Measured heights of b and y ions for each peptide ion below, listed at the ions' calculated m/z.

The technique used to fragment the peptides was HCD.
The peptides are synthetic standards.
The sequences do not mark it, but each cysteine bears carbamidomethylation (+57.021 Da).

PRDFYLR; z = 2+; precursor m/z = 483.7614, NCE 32
175.119	100	y1
254.161	34	b2
288.203	7	y2
340.164	3	b5^2
369.188	28	b3
435.235	20	y6^2
451.266	10	y3
516.257	15	b4
598.335	50	y4
679.320	70	b5
713.362	74	y5
792.404	42	b6

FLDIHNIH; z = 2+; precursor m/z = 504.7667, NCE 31
156.077	84	y1
260.635	21	y4^2
261.160	39	b2
269.161	15	y2
317.177	25	y5^2
374.690	37	y6^2
376.187	62	b3
383.204	50	y3
431.233	45	y7^2
520.263	80	y4
626.330	8	b5
633.347	38	y5
740.373	18	b6
748.374	100	y6
853.457	8	b7
861.458	21	y7

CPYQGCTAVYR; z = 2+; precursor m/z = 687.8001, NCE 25
175.119	20	y1
258.091	14	b2
338.182	23	y2
421.154	50	b3
437.251	11	y3
508.288	10	y4
549.213	25	b4
559.258	24	y9^2
606.234	4	b5
607.785	36	y10^2
609.336	15	y5
769.366	17	y6
826.388	100	y7
938.349	6	b8
954.446	43	y8
1037.418	6	b9
1117.510	38	y9
1214.562	5	y10

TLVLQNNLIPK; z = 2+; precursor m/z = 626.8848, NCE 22
147.113	2	y1
215.139	44	b2
244.166	100	y2
314.207	30	b3
357.250	12	y3
413.743	3	y7^2
427.292	7	b4
470.285	6	y8^2
519.819	28	y9^2
555.350	4	b5
576.361	2	y10^2
584.377	3	y5
669.393	2	b6
698.420	15	y6
826.478	30	y7
896.520	10	b8
939.562	52	y8
1009.604	37	b9
1038.631	38	y9

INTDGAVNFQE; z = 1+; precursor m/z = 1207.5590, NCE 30
228.134	95	b2
276.119	46	y2
329.182	44	b3
423.187	48	y3
444.209	86	b4
537.230	46	y4
572.267	100	b6
636.299	52	y5
671.336	58	b7
932.447	54	b9

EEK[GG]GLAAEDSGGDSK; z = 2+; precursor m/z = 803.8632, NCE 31
147.113	5	y1
234.145	21	y2
259.092	3	b2
349.172	4	y3
406.193	6	y4
463.215	12	y5
501.230	33	b3
550.247	31	y6
558.252	4	b4
665.274	29	y7
671.336	7	b5
674.821	41	y13^2
739.342	2	y14^2
742.373	5	b6
794.316	32	y8
813.410	3	b7
865.353	70	y9
936.391	100	y10
942.453	1	b8
1049.475	22	y11
1106.496	82	y12
1348.634	5	y13

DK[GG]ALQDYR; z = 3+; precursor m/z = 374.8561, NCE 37
175.119	29	y1
338.182	100	y2
358.172	9	b2
383.198	1	y6^2
393.193	4	b6^2
429.209	19	b3
453.209	16	y3
542.293	2	b4
581.268	18	y4
694.352	3	y5
765.389	3	y6

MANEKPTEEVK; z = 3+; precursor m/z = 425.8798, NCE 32
147.113	23	y1
203.085	11	b2
246.181	28	y2
317.128	1	b3
336.163	1	b6^2
351.687	8	y6^2
375.224	5	y3
415.735	6	y7^2
480.256	1	y8^2
504.266	6	y4
537.277	16	y9^2
572.796	31	y10^2
574.265	3	b5
605.314	12	y5
702.367	100	y6
830.462	15	y7
959.504	7	y8

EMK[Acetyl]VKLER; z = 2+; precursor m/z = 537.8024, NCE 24
175.119	51	y1
261.090	12	b2
304.162	16	y2
407.761	65	y6^2
417.246	53	y3
431.196	47	b3
473.281	81	y7^2
530.264	17	b4
545.341	89	y4
644.409	100	y5
814.515	67	y6

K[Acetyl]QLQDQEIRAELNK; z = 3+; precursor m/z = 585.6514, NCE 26
147.113	7	y1
261.156	3	y2
299.171	26	b2
374.240	2	y3
412.255	7	b3
422.256	6	y7^2
486.777	1	y8^2
540.314	3	b4
550.807	12	y9^2
608.320	14	y10^2
655.341	3	b5
672.349	24	y11^2
691.357	7	b11^2
728.891	100	y12^2
747.899	3	b12^2
792.921	17	y13^2
804.921	3	b13^2
912.442	1	b7